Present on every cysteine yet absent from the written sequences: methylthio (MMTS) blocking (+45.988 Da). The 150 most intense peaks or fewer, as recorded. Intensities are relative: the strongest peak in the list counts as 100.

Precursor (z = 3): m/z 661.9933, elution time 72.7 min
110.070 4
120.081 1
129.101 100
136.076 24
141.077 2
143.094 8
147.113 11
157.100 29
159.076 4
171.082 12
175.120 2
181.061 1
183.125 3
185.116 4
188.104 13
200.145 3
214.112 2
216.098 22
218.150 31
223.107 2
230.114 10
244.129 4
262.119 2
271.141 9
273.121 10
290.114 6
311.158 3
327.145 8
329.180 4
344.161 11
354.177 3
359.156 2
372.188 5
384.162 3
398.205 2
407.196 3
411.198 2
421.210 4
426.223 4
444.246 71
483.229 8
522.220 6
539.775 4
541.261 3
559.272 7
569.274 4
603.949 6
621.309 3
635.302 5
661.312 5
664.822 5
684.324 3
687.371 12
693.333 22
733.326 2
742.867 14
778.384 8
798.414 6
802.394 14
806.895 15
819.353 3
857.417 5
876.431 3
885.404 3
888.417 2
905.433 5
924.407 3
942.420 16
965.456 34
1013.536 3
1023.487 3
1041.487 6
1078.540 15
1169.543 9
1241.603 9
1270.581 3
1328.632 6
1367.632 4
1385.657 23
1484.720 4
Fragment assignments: 147.113 y1+ | 218.150 y2+ | 444.246 y4+ | 559.272 y5+ | 687.371 y6+ | 802.394 y7+ | 965.456 y8+ | 483.229 y8++ | 1078.540 y9+ | 539.775 y9++ | 1241.603 y10+ | 621.309 y10++ | 1328.632 y11+ | 664.822 y11++ | 1385.657 y12+ | 693.333 y12++ | 1484.720 y13+ | 742.867 y13++ | 778.384 y14++ | 806.895 y15++ | 857.417 y16++ | 271.141 b3+ | 372.188 b4+ | 329.180 y3-H2O+ | 214.112 y4-NH3++ | 541.261 y5-H2O+ | 684.324 y12-H2O++ | 905.433 y17-H2O++ | 354.177 b4-H2O+ | 411.198 b5-H2O+ | 888.417 b10-H2O+ | 129.101 a2+ | 159.076 internal TG | 188.104 internal NT-CO | 216.098 internal NT | 230.114 internal TGA | 244.129 internal DK | 273.121 internal NTG | 359.156 internal DKD | 407.196 internal YDK | 421.210 internal GSYI | 522.220 internal YDKD | 136.076 imm(Y)
First choice: GVNTGAVGSYIYDKDPEAK (99%)
Modified residues: none
Elemental formula: C87H134N22O31
Mass error: -0.2 ppm
From protein: Cysteine-rich protein 2 (CRIP2, A0A8V0YI95)
Position in protein: 219-237
Protein's organism: Gallus gallus
Measured neutral mass: 1982.958 Da
Order not fixed by the main ion series: G1-N3, P16-E17

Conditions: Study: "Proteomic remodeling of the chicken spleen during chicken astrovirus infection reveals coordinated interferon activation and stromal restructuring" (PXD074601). Organism of origin: Gallus gallus. The protease here was trypsin. The instrument used was Q Exactive.